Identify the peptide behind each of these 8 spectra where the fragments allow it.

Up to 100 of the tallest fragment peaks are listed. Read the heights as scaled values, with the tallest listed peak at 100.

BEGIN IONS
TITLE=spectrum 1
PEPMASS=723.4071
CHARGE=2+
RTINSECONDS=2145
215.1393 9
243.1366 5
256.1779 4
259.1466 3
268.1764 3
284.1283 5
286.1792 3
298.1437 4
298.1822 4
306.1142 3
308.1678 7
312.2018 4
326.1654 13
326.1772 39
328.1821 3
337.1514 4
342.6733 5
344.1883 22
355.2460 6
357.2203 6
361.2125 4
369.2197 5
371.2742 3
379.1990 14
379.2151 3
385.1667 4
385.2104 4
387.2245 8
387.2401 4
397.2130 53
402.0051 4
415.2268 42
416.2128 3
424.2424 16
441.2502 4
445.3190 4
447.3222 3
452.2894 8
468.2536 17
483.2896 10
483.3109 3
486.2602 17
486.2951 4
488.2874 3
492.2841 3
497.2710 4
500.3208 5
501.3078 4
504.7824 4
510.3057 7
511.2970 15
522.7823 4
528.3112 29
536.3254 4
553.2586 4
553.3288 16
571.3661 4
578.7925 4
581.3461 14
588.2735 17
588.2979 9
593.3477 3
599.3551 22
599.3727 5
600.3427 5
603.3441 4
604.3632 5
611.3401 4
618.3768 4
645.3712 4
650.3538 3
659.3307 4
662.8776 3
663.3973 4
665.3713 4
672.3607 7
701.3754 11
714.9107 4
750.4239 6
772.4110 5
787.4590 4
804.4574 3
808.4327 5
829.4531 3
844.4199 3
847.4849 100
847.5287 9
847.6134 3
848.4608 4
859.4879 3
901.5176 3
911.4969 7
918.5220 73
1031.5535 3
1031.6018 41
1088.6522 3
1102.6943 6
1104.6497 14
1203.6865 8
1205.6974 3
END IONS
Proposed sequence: EITALAPSSMK[Carbamidomethyl]IK
Match confidence: 0.60
Other contenders: EITALAPSSM[Carbamidomethyl]KIK, probability 0.05
The peaks do not settle the modification site.
Matched peaks (best match): a2 (215.1393); b2 (243.1366); internal ITA (286.1792); internal SSM (306.1142); b3-H2O (326.1654); b3 (344.1883); internal TALA (357.2203); internal LAPS (369.2197); b4-H2O (397.2130); b4 (415.2268); y7²⁺ (424.2424); y3 (445.3190); b5-H2O (510.3057); b5 (528.3112); b6-H2O (581.3461); y11-H2O²⁺ (593.3477); b6 (599.3551); y5-H2O (645.3712); b12²⁺ (650.3538); y5 (663.3973); internal PSSMK[Carbamidomethyl]I (701.3754); precursor-NH3²⁺ (714.9107); y6 (750.4239); y7-H2O (829.4531); y7 (847.4849); y8 (918.5220); y9 (1031.6018); y11 (1203.6865)

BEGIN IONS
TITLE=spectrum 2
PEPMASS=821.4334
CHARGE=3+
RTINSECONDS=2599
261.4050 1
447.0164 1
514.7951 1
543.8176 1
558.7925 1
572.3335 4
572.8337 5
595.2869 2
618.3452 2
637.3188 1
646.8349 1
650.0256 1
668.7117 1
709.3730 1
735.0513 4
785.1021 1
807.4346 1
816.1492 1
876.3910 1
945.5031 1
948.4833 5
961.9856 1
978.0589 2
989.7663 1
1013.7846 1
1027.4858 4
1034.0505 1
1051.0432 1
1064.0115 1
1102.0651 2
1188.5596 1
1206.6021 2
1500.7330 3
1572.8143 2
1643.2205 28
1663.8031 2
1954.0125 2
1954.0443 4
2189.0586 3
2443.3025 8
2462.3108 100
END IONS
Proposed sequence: LFTFH[Carbamidomethyl]ADIC[Carbamidomethyl]TLPDTEKQIKK
Match confidence: 0.10
Other contenders: LFTFHADIC[Carbamidomethyl]TLPDTEK[Carbamidomethyl]QIKK, probability 0.10; LFTFHADIC[Carbamidomethyl]TLPDTEKQIK[Carbamidomethyl]K, probability 0.10
The peaks do not settle the modification site.
Matched peaks (best match): y9²⁺ (543.8176); y17²⁺ (1051.0432); y16 (1954.0125)

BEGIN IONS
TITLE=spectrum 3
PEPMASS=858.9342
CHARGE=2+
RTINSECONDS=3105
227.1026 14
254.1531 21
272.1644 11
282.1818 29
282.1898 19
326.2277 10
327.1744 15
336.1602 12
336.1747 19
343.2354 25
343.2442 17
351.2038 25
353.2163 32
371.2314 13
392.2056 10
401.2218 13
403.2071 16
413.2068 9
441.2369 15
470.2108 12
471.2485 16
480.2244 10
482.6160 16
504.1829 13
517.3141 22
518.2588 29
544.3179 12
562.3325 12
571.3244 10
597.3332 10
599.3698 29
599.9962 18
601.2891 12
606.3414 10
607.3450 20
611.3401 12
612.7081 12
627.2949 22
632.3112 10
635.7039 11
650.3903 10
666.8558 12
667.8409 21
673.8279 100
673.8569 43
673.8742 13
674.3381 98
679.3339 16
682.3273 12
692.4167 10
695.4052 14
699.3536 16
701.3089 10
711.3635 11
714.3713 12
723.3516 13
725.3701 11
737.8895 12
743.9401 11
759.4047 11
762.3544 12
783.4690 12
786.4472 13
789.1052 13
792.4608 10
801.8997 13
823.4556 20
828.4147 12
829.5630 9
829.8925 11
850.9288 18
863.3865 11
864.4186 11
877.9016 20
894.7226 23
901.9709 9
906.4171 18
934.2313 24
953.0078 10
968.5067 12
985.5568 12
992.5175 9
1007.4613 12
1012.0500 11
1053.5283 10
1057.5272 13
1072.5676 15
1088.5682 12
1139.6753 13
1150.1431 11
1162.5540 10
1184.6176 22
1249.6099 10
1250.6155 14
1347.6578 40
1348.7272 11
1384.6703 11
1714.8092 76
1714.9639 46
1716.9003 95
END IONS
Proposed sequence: ALSVPELTQQMWDAK
Match confidence: 0.50
Matched peaks: b3-H2O (254.1531); b3 (272.1644); a4 (343.2354); b4-H2O (353.2163); b4 (371.2314); b6 (597.3332); y11²⁺ (673.8279); y12-H2O²⁺ (714.3713); y12²⁺ (723.3516); y7 (906.4171); y8 (1007.4613); y10 (1249.6099); y10 M+1 (1250.6155); b12 (1384.6703)

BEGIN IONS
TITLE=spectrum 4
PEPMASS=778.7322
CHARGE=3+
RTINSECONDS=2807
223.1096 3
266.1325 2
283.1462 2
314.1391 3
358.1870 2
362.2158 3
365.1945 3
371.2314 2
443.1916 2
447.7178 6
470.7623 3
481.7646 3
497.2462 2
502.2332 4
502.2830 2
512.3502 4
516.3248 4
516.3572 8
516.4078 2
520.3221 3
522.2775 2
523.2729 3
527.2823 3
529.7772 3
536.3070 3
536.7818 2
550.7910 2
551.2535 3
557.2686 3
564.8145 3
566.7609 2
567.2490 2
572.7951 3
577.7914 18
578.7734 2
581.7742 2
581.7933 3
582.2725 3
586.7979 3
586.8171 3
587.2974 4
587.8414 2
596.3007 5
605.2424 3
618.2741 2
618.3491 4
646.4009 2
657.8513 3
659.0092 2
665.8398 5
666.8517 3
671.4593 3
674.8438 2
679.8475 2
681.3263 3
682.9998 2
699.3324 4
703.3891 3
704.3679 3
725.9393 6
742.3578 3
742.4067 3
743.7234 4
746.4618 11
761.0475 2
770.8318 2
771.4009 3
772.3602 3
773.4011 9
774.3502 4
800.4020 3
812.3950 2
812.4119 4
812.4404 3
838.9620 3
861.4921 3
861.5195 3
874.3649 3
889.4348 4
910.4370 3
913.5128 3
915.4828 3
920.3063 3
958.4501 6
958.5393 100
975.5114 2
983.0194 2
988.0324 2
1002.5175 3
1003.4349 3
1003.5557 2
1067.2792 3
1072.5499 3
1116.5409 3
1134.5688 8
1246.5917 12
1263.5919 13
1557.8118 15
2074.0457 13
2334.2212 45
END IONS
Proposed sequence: LFTFH[Carbamidomethyl]ADIC[Carbamidomethyl]TLPDTEKQIK
Match confidence: 0.25
Other contenders: LFTFHAD[Carbamidomethyl]IC[Carbamidomethyl]TLPDTEKQIK, probability 0.10
The peaks do not settle the modification site.
Matched peaks (best match): internal PDT (314.1391); b3 (362.2158); y3-NH3 (371.2314); y8-H2O²⁺ (470.7623); y4 (516.3572); y9²⁺ (536.3070); b9²⁺ (581.7742); b9²⁺ M+1 (582.2725); y11-H2O²⁺ (657.8513); y11²⁺ (666.8517); b11-H2O²⁺ (679.8475); y6 (746.4618); y7 (861.4921); b7 (889.4348); y8 (958.5393); b8 (1002.5175); b10 (1263.5919); y17 (2074.0457)

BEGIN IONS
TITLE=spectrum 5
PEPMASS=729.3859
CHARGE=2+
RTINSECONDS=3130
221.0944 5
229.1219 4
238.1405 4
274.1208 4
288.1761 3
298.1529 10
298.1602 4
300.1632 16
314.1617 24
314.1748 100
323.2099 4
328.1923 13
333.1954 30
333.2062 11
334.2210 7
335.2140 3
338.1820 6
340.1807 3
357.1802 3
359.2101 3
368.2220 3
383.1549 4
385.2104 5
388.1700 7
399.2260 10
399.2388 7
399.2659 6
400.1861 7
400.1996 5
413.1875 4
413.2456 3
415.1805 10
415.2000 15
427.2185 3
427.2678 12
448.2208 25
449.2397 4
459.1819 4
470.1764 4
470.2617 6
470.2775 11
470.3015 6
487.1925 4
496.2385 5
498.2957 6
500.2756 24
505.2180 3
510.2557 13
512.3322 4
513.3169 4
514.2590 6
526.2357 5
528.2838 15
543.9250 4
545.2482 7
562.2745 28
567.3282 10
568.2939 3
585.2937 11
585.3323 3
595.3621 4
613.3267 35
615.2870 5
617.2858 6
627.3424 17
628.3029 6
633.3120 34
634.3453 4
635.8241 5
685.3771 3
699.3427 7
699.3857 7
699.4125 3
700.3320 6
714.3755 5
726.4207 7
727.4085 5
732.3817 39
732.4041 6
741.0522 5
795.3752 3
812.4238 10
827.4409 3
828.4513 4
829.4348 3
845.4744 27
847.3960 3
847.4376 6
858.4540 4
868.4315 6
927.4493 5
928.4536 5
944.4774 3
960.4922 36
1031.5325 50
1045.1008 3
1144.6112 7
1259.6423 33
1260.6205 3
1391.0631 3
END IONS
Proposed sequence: VVDLADIVANN[Deamidated]WK
Match confidence: 0.90
Other contenders: VVDLADIVAN[Deamidated]NWK, probability 0.05
The peaks do not settle the modification site.
Matched peaks (best match): b3 (314.1748); internal VDL (328.1923); y2 (333.1954); internal VDLA (399.2260); internal VANN[Deamidated] (400.1861); internal LADI (413.2456); y3 (448.2208); a5 (470.3015); b5 (498.2957); y4-NH3 (545.2482); y4 (562.2745); a6 (585.3323); b6 (613.3267); y5 (633.3120); b7 (726.4207); y6 (732.3817); y7 (845.4744); y8 (960.4922); y9 (1031.5325); y10 (1144.6112); y11 (1259.6423)

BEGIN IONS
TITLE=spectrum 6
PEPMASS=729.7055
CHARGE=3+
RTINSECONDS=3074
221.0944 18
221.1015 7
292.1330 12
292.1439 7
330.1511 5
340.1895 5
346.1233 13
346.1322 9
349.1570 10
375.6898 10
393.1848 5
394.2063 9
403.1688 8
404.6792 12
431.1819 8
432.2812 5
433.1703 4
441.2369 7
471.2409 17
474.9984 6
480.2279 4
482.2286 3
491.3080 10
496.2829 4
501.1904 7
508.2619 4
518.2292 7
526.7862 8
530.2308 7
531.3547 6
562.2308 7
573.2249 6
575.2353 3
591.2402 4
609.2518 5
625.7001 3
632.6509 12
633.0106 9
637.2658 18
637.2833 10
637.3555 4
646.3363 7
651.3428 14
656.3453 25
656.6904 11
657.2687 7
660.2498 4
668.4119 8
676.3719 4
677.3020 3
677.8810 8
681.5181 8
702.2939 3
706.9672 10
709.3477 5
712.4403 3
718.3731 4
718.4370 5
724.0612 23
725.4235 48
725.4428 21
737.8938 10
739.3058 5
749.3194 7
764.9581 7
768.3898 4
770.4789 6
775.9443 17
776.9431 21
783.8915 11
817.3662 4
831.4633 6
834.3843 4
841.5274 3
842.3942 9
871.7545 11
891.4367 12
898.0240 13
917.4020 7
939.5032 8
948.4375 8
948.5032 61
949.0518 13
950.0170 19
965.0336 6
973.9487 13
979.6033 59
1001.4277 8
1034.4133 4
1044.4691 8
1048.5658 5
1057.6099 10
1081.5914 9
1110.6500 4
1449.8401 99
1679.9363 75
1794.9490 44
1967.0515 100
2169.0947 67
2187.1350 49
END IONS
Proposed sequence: GYATDETPELMPLTHVLATK
Match confidence: 0.99
Matched peaks: b2 (221.0944); b3 (292.1330); internal PEL (340.1895); b4 (393.1848); y4 (432.2812); internal TPEL (441.2369); y5 (531.3547); b6 (637.2658); y6 (668.4119); y13²⁺ (725.4235); y14²⁺ (775.9443); y15-H2O²⁺ (831.4633); y17-H2O²⁺ (939.5032); y17²⁺ (948.5032); y9 (979.6033); y10 (1110.6500); y13 (1449.8401); y15 (1679.9363); y16 (1794.9490); y18 (1967.0515); precursor (2187.1350)

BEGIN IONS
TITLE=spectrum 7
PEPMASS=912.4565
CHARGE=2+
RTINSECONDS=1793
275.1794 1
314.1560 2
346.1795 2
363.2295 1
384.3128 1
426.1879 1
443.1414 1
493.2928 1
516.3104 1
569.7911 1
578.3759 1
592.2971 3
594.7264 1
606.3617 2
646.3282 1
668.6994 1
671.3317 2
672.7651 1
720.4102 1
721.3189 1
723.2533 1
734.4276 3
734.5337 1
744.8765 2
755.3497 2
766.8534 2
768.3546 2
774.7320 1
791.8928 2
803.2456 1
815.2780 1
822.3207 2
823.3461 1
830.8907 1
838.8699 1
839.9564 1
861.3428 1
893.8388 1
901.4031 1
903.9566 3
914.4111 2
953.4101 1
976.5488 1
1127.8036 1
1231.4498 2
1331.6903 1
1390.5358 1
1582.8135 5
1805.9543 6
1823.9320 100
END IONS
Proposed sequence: no peptide assigned

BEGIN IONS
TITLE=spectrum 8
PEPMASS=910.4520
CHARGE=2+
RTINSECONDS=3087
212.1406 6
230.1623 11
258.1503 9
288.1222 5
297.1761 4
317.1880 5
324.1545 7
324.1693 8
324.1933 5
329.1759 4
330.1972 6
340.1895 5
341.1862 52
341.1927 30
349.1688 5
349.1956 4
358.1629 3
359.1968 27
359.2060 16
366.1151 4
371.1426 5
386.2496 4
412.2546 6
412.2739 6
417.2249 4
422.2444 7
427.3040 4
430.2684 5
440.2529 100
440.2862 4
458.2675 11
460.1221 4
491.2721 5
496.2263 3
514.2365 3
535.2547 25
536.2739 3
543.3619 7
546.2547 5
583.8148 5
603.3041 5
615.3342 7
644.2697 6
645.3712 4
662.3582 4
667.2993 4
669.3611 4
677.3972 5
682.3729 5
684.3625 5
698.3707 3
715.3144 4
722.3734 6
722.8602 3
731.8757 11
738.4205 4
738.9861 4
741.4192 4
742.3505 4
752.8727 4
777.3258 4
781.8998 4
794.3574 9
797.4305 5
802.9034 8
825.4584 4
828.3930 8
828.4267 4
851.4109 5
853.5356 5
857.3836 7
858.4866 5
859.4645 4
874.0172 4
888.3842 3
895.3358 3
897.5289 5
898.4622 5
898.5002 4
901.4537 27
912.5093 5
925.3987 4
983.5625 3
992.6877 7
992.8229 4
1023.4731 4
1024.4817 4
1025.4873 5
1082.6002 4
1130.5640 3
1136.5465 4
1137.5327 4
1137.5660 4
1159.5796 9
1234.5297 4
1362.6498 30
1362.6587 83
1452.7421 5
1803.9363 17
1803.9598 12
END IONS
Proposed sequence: [Carbamidomethyl]-SLTVPELTQQMWDSK
Match confidence: 0.75
Matched peaks: b2 (258.1503); internal PEL (340.1895); b3-H2O (341.1862); y3 (349.1688); b3 (359.1968); a4 (430.2684); b4-H2O (440.2529); b4 (458.2675); y4 (535.2547); b6 (684.3625); y12-NH3²⁺ (722.8602); y6-NH3 (777.3258); y13²⁺ (781.8998); y6 (794.3574); b7 (797.4305); b8 (898.5002); precursor-H2O²⁺ (901.4537); y8 (1023.4731); y8 M+1 (1024.4817); y9 (1136.5465); b10-NH3 (1137.5660); y11 (1362.6498)

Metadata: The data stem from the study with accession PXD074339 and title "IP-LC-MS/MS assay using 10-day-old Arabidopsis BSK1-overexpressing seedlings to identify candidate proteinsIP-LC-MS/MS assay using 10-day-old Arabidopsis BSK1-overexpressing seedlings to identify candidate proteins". The sample analysed here came from Arabidopsis thaliana. The study seeks proteins that interact with the kinase BSK1 in Arabidopsis. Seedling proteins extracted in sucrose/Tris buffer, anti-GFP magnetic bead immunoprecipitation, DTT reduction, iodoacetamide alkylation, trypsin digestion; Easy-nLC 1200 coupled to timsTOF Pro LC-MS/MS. Recorded for this sample: material: seedlings; time: 10 days; extract: anti-GFP immunoprecipitation. The protease here was trypsin. MS instrument: timsTOF Pro | fragmentation: CID.